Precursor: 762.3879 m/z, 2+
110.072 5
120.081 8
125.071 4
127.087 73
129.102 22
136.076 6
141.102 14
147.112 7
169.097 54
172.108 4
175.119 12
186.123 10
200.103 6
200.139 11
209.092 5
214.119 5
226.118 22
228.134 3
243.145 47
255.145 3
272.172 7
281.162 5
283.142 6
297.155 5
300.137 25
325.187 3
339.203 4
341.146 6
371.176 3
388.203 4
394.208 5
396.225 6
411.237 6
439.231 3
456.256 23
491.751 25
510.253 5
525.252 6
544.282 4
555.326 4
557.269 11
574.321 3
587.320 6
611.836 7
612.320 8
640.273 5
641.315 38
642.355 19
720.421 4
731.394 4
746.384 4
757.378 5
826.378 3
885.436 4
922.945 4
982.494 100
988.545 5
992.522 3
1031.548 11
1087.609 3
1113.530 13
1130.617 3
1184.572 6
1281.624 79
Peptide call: [Carbamyl]-AKPAMPQDSVPSPR (98%)
PTMs: carbamylation on the N-terminus; Theoretical neutral mass: 1522.7562 Da; Source protein: ATP-citrate synthase (ACLY, P53396); Neutral mass: 1522.761 Da
Marked peaks:
- internal-PA-CO, 141.102
- internal-PA, 169.097
- y1+, 175.119
- b2-NH3+, 226.118
- b2+, 243.145
- y2-NH3+, 255.145
- y2+, 272.172
- internal-PAM, 300.137
- internal-PQD, 341.146
- b4-NH3+, 394.208
- b4+, 411.237
- y4-NH3+, 439.231
- y4+, 456.256
- y9++, 491.751
- b5-NH3+, 525.252
- y5+, 555.326
- y10++, 557.269
- internal-PAMPQD, 640.273
- y12++, 641.315
- y6+, 642.355
- y7+, 757.378
- y8+, 885.436
- y9+, 982.494
- y10+, 1113.530
- y11+, 1184.572
- y12+, 1281.624

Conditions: Organism(s): Homo sapiens. Sample conditions: strain: LoVo. Protein cleavage by trypsin. Ions fragmented via HCD.